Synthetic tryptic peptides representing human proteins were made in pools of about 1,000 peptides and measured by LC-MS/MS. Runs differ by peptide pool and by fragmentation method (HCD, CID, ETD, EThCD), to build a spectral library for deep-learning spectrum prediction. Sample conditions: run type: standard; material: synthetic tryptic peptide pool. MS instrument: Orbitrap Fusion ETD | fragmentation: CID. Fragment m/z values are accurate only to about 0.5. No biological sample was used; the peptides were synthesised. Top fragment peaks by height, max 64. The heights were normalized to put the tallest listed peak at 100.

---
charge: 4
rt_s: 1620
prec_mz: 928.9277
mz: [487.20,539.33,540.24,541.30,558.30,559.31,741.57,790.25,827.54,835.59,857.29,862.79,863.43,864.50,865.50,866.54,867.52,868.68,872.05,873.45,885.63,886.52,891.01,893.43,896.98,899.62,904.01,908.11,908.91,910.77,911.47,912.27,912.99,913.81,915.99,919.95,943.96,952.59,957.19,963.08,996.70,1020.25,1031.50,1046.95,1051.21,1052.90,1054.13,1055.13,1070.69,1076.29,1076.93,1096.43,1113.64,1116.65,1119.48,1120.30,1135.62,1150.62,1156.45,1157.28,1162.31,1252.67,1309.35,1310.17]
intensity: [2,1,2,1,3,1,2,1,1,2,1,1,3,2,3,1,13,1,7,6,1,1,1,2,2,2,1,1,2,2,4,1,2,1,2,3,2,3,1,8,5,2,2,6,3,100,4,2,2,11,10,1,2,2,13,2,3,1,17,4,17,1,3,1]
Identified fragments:
| m/z | ion |
|---|---|
| 1052.90 | y(31)^3+ |
| 1162.31 | y(34)^3+ |
| 1156.45 | y(11) |
| 1119.48 | y(33)^3+ |
| 1076.29 | y(32)^3+ |
| 963.08 | y(28)^3+ |
| 996.70 | y(29)^3+ |
| 1157.28 | y(11) isotope |
| 558.30 | b(5) |
| 1135.62 | y(22)^2+ |
| 952.59 | y(18)^2+ |
| 1309.35 | y(25)^2+ |
| 741.57 | y(14)^2+ |
| 1020.25 | y(30)^3+ |
| 559.31 | b(5) isotope |
Peptide call: TQQEAPATGPDLPHPGPDGHLDTHSGLSSNSSM(+15.99)TTR
Confidence in the match: 90%
Next best: -
PTMs: oxidation on M33; Molecular formula: C152H238N48O59S; Calculated mass: 3711.6819 Da; Precursor mass error: -0.1 ppm; Matched intensity: 61%; Bonds covered: 12 of 35; Measured neutral mass: 3711.682 Da